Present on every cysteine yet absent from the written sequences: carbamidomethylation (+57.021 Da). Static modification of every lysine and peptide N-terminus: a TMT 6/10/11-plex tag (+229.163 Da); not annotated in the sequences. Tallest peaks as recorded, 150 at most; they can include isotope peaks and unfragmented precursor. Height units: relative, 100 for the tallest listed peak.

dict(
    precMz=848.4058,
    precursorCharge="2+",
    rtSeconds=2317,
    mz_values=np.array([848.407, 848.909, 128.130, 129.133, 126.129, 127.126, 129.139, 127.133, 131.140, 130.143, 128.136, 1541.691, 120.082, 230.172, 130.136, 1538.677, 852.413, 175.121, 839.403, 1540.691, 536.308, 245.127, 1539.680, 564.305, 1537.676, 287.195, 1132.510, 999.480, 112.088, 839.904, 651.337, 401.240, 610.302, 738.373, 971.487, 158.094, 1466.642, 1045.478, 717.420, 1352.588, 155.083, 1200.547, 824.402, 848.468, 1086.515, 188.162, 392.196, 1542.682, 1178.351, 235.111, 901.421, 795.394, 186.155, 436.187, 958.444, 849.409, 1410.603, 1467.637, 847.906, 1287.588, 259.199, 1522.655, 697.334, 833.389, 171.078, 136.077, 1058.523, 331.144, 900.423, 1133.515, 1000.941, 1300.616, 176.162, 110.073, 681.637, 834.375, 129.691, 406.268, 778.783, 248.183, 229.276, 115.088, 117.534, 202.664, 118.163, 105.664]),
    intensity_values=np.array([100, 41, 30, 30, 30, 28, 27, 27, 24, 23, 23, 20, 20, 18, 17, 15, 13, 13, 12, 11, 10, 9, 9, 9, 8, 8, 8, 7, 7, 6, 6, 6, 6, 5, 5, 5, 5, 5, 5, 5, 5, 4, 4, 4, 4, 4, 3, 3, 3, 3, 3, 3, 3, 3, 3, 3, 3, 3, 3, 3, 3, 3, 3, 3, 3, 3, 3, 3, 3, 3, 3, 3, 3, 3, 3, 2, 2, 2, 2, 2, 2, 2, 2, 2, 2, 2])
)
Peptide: GGGYSSGGFSGGSFSR
Conf.: 99%
Modified residues: only the fixed ones
Formula: C70[13C]4H107N20[15N]O25
Monoisotopic mass: 1694.7852 Da
Explained intensity: 79%
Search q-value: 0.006
Observed mass: 1694.797 Da
Order not shown by the fragments: F14-S15
Identified fragments:
112.088,imm(R-NH3)
120.082,imm(F)
126.129,tag reporter
127.126,tag reporter
127.133,tag reporter
128.130,tag reporter
128.136,tag reporter
129.133,tag reporter
129.139,tag reporter
130.136,tag reporter
130.143,tag reporter
131.140,tag reporter
136.077,imm(Y)
158.094,y1-NH3+
175.121,y1+
230.172,whole tag
235.111,int FS
245.127,y2-NH3+
259.199,a1+
287.195,b1+
392.196,y3-NH3+
401.240,b3+
536.308,a4+
564.305,b4+
610.302,y6+
651.337,b5+
697.334,y7+
738.373,b6+
795.394,b7+
839.403,precursor-H2O++
839.904,precursor-H2O++ iso1
848.407,precursor++
848.909,precursor++ iso1
849.409,precursor++ iso2
852.413,b8+
901.421,y9+
958.444,y10+
971.487,a9+
999.480,b9+
1045.478,y11+
1058.523,a10+
1086.515,b10+
1132.510,y12+
1133.515,y12+ iso1
1200.547,b12+
1287.588,b13+
1352.588,y14+

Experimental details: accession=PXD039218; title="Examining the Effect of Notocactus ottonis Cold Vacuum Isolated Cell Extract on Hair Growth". Recorded for this sample: organism: Mus musculus; material: skin; treatment: vehicle (propylene glycol, ethanol, water); time: 1 week; fraction: 4. Peptides were generated by digestion with trypsin. Fragmentation by HCD; spectra measured on Q Exactive.